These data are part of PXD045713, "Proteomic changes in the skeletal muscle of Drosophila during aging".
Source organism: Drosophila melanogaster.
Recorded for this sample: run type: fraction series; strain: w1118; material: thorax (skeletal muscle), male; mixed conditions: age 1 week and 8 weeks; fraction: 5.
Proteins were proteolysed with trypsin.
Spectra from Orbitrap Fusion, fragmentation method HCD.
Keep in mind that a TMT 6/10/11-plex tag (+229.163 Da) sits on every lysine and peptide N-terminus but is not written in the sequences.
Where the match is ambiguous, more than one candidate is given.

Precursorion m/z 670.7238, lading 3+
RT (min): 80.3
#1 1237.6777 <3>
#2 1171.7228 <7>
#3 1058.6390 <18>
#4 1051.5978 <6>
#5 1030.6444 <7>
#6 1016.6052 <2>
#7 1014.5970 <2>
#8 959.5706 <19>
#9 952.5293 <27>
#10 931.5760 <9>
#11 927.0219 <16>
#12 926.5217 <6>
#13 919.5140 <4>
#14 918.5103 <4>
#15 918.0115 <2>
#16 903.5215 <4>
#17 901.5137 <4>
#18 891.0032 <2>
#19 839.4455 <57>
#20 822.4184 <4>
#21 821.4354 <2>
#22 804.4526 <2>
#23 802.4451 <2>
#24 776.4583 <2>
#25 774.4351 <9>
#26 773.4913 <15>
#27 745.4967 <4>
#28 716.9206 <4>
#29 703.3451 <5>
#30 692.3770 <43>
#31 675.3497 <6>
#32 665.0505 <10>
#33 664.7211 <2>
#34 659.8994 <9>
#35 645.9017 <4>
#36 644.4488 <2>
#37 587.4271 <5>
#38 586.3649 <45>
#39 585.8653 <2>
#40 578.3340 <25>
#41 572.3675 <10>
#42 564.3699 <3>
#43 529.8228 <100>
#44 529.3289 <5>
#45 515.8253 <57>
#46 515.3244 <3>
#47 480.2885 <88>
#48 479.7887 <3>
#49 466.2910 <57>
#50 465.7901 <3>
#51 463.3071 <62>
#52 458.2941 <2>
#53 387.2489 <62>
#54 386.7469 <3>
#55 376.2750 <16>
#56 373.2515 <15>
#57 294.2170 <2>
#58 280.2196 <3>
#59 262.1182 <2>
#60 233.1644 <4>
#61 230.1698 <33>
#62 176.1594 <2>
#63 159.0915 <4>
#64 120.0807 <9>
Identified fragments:
immonium F 120.08
immonium W 159.09
intact tag 230.17
internal FN 262.12
b1++ 294.22
y1 376.28
b3++ 387.25
y2 463.31
b4++ 480.29
b5++ 529.82
y3 578.33
b6++ 586.36
b1 587.43
b2 644.45
b7++ 659.90
p-H2O+++ 664.72
p-NH3+++ 665.05
y4-NH3 675.35
y4 692.38
b8++ 716.92
a3 745.50
b3 773.49
b9++ 774.44
y5-H2O 821.44
y5-NH3 822.42
y5 839.45
a4 931.58
y6 952.53
b4 959.57
a5 1030.64
y7 1051.60
b5 1058.64
b6 1171.72
y8 1237.68
Rank 1: KGEWVIFNDSK
How sure: 99%
PTMs: only the fixed ones
Mass error: -2.9 ppm
Bond coverage: 10 of 10
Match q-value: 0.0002
From protein: Ubiquitin carboxyl-terminal hydrolase (Usp5, Q9VZU7)
Residues: 796-806
Taxon: Drosophila melanogaster
Measured neutral mass: 2009.150 Da
Order not fixed by the main ion series: none